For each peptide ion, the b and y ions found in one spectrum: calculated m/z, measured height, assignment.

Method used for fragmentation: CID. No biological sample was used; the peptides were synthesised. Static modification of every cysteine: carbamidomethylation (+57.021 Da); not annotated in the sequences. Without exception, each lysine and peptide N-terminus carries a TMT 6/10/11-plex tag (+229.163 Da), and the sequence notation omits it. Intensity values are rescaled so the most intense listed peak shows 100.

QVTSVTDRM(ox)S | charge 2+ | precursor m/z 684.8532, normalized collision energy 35
253.085   2 [y2], 358.229   33 [b1], 409.186   35 [y3], 456.708   2 [y8^2], 457.297   24 [b2], 524.213   2 [y4], 558.345   63 [b3], 625.261   6 [y5]
632.332   30 [b9^2], 645.377   23 [b4], 724.329   2 [y6], 744.445   23 [b5], 811.361   9 [y7], 845.493   13 [b6], 912.409   22 [y8], 960.520   100 [b7]
1011.478   21 [y9], 1116.621   2 [b8]

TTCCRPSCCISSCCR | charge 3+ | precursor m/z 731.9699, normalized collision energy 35
248.094   4 [y3^2], 331.218   18 [b1], 335.150   11 [y2], 432.266   21 [b2], 454.718   55 [b5^2], 471.683   2 [y7^2], 495.180   23 [y3], 503.244   4 [b6^2]
546.760   8 [b7^2], 551.698   2 [y8^2], 582.212   35 [y4], 592.296   34 [b3], 595.214   2 [y9^2], 626.775   17 [b8^2], 643.741   19 [y10^2], 669.244   100 [y5]
706.791   45 [b9^2], 752.327   25 [b4], 763.333   49 [b10^2], 782.328   49 [y6], 801.807   16 [y12^2], 806.849   54 [b11^2], 850.365   63 [b12^2], 881.822   36 [y13^2]
908.428   13 [b5], 930.380   40 [b13^2], 932.346   56 [y14^2], 942.359   49 [y7], 1005.481   4 [b6], 1010.395   76 [b14^2], 1092.513   1 [b7], 1102.390   20 [y8]
1189.422   16 [y9], 1252.543   1 [b8], 1286.474   92 [y10], 1412.574   1 [b9], 1525.658   1 [b10]

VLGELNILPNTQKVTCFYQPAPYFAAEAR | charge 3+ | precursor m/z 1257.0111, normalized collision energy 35
375.199   1 [y3], 414.206   1 [y7^2], 442.323   6 [b2], 499.344   3 [b3], 517.273   1 [y5], 610.807   3 [y11^2], 628.387   14 [b4], 664.341   2 [y6]
692.338   1 [y12^2], 741.471   9 [b5], 827.405   2 [y7], 845.888   2 [y14^2], 855.514   24 [b6], 924.457   22 [y8], 940.074   17 [b13^2], 945.946   3 [y16^2]
968.598   38 [b7], 989.609   12 [b14^2], 995.495   9 [y9], 1040.133   12 [b15^2], 1081.682   53 [b8], 1092.547   60 [y10], 1120.148   15 [b16^2], 1124.575   8 [y17^2]
1178.735   3 [b9], 1188.604   8 [y18^2], 1193.682   29 [b17^2], 1220.606   62 [y11], 1239.128   30 [y19^2], 1275.214   24 [b18^2], 1292.778   5 [b10], 1296.149   3 [y20^2]
1339.243   78 [b19^2], 1344.676   100 [y21^2], 1383.669   19 [y12], 1387.769   4 [b20^2], 1401.218   26 [y22^2], 1423.288   22 [b21^2], 1457.760   15 [y23^2], 1471.814   2 [b22^2]
1514.781   22 [y24^2], 1521.884   3 [b12], 1530.738   16 [y13], 1553.346   3 [b23^2], 1571.323   9 [y25^2], 1626.880   10 [b24^2], 1635.845   8 [y26^2], 1662.399   8 [b25^2]
1664.355   37 [y27^2], 1690.768   10 [y14], 1697.917   7 [b26^2], 1720.897   36 [y28^2], 1762.439   24 [b27^2], 1791.816   17 [y15], 1797.957   11 [b28^2], 1879.142   2 [b13]
1890.884   8 [y16]

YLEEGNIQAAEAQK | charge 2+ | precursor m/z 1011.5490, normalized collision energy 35
376.276   39 [y1], 393.234   41 [b1], 487.777   8 [y7^2], 504.334   27 [y2], 506.318   33 [b2], 575.371   76 [y3], 635.360   62 [b3], 704.414   46 [y4]
764.403   79 [b4], 775.451   60 [y5], 815.436   1 [y13^2], 821.424   19 [b5], 846.488   71 [y6], 935.467   100 [b6], 974.547   88 [y7], 1048.551   76 [b7]
1087.631   39 [y8], 1176.610   65 [b8], 1201.674   17 [y9], 1247.647   37 [b9], 1258.695   70 [y10], 1318.684   35 [b10], 1387.738   47 [y11], 1447.727   57 [b11]
1516.781   38 [y12], 1518.764   16 [b12], 1629.865   37 [y13], 1646.822   28 [b13]

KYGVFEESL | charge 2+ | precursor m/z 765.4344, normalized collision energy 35
453.794   17 [b4^2], 527.328   23 [b5^2], 587.428   10 [b1], 591.850   81 [b6^2], 624.288   1 [y5], 656.371   100 [b7^2], 699.887   85 [b8^2], 750.491   5 [b2]
807.513   4 [b3], 906.581   12 [b4], 943.441   2 [y8], 1053.650   7 [b5], 1182.692   6 [b6], 1311.735   2 [b7]